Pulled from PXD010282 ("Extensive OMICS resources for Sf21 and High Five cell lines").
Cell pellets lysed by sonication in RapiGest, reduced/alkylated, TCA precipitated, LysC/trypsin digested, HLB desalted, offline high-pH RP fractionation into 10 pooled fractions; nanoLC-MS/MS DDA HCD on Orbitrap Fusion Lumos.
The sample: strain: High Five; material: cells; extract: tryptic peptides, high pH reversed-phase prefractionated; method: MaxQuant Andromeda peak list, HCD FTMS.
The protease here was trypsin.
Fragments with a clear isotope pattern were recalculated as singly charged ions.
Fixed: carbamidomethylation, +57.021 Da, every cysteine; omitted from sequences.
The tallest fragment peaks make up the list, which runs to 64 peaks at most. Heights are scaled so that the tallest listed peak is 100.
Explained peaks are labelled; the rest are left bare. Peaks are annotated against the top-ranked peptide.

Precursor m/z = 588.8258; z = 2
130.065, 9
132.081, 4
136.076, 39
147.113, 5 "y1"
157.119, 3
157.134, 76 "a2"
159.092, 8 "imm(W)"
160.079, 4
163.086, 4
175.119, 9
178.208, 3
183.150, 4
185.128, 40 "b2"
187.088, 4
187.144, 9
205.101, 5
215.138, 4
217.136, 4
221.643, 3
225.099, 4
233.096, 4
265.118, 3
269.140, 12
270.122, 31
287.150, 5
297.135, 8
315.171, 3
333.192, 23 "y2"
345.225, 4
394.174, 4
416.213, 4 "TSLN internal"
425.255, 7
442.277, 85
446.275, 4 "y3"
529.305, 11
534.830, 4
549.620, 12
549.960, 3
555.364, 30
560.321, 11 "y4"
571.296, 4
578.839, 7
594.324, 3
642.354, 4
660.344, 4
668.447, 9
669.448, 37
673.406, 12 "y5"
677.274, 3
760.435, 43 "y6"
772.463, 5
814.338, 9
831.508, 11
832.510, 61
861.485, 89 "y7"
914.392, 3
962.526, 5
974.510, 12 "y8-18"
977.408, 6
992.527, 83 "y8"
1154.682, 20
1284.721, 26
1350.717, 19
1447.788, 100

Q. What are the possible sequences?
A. ALMTSLNIWK [99%]

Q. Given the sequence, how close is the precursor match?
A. Error -0.2 ppm vs. calculated m/z 588.8259.

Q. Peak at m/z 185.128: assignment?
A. m/z 185.128 represents b2, namely the first 2 residues (AL), charge 1+.

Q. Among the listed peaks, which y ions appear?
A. y1, y2, y3, y4, y5, y6, y7 and y8.